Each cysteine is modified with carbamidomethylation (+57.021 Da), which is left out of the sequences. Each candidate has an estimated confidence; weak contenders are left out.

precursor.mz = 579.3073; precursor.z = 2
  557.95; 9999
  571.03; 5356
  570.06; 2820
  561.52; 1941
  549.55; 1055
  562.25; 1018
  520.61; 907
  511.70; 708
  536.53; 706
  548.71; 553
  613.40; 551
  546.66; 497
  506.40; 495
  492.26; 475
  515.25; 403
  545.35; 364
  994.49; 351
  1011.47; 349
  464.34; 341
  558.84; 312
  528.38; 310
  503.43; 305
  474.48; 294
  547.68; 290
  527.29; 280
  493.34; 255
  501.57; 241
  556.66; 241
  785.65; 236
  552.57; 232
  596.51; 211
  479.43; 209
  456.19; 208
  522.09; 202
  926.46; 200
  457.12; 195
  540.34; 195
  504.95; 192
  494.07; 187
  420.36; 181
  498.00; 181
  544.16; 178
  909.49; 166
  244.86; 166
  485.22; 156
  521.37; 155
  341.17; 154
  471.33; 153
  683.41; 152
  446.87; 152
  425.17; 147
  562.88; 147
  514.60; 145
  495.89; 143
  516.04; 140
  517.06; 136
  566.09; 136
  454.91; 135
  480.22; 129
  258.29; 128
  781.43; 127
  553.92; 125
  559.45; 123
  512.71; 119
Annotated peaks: no ion series assigned
Rank 1: no peptide assigned
Neutral mass: 1156.600 Da

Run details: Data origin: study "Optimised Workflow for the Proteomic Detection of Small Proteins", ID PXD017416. Sample species: Bacillus subtilis subsp. subtilis str. 168. Sample conditions: strain: 168 trp+; material: cells; extract: Lys-C digest; method: LTQ Orbitrap Elite, CID. These are CID spectra. Fragment m/z values are accurate only to about 0.5.